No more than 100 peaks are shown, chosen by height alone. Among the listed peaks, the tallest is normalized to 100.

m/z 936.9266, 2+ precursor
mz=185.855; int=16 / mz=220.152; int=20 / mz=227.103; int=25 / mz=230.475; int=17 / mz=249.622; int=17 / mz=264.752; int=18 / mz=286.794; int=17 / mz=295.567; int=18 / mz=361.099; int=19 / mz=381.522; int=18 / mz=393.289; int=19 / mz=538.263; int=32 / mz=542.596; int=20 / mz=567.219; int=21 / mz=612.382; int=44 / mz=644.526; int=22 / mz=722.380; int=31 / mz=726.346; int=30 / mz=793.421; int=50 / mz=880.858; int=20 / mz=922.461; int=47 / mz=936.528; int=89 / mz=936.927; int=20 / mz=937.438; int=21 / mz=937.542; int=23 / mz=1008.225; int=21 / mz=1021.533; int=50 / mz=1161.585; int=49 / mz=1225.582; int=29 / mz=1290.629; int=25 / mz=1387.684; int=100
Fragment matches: y4 (538.263) | y6 (722.380) | y13++ (726.346) | y7 (793.421) | y8 (922.461) | precursor++ (936.927) | y9 (1021.533) | y11-CH4SO (1161.585) | y11 (1225.582) | y12-CH4SO (1290.629) | y13-CH4SO (1387.684)
Top candidate: YGNSPEGM[+15.9949]VEAALEFSR, fairly confident
Modifications: oxidation on M8
Elemental formula: C80H121N21O29S
Calculated mass: 1871.8360 Da
Precursor error: +1.4 ppm
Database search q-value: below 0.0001
Protein's organism: Chlorobaculum tepidum
Order taken from the database: Y1-S4, P5-E6, G7-M8, A12-L13, E14-R17

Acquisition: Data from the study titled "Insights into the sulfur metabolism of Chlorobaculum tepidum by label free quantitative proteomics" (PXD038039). Sample organism: Chlorobaculum tepidum TLS. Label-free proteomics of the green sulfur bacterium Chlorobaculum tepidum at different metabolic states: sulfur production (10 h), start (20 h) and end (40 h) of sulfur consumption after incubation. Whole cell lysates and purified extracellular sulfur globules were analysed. Experimental condition: material: whole cell lysate; time: 40 hours post incubation. Protein cleavage by trypsin. MS2 fragmentation method: HCD.